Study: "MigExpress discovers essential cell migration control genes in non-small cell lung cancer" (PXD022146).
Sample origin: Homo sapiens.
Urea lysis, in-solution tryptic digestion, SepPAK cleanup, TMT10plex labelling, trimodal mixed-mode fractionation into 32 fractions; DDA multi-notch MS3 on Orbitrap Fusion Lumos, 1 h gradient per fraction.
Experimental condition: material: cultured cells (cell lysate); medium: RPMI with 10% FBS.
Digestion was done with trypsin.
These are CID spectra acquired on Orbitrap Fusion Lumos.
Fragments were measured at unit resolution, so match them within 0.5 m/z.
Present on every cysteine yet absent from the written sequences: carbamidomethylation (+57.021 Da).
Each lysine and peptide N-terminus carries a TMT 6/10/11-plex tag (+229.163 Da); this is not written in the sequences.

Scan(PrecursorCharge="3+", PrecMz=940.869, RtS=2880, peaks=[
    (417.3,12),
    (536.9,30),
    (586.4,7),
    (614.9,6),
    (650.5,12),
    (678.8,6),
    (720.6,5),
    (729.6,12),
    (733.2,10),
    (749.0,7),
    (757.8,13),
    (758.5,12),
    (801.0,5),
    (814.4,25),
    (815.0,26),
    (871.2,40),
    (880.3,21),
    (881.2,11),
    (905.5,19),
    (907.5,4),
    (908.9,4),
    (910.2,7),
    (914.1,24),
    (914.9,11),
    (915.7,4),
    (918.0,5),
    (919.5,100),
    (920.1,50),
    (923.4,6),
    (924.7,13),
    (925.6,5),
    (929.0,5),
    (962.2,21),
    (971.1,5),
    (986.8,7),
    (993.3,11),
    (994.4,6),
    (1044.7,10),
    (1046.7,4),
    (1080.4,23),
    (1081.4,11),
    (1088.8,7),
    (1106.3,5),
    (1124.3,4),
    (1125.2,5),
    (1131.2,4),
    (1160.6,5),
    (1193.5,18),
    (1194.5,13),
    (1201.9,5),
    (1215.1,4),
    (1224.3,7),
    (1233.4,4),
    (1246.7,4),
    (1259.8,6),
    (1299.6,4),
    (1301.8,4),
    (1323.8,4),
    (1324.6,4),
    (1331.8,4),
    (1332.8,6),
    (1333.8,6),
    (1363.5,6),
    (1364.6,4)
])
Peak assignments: 871.2 is b14²⁺ | 536.9 is b6²⁺ | 814.4 is b13²⁺ | 1080.4 is y10 | 880.3 is y8 | 962.2 is b16-H2O²⁺ | 905.5 is b15-H2O²⁺ | 1193.5 is y11 | 757.8 is b12²⁺ | 1194.5 is y11 isotope | 650.5 is b9²⁺ | 729.6 is b11²⁺ | 1081.4 is y10 isotope | 993.3 is y9 | 881.2 is y8 isotope | 1044.7 is b17²⁺ | 733.2 is y7 | 586.4 is b7²⁺ | 1224.3 is b20²⁺ | 678.8 is b10²⁺ | 994.4 is y9 isotope | 1363.5 is y13 | 1259.8 is b21²⁺ | 614.9 is b8²⁺ | 971.1 is b16²⁺ | 1323.8 is b23²⁺ | 1215.1 is b20-H2O²⁺ | 1299.6 is b9 | 1364.6 is y13 isotope
Proposed peptide: GKTVLDVGAGTGILSIFCAQAGAR
Confidence: firm, 99%
Modified residues: only the fixed ones | Formula: C118[13C]8H212N32[15N]2O36S | Calculated monoisotopic mass: 2819.5733 Da | Share of listed intensity explained: 49% | Cleavages seen: 15 of 23 | Protein: Protein arginine N-methyltransferase 6 (PRMT6, Q96LA8) | Position in protein: 83-106 | Species: Homo sapiens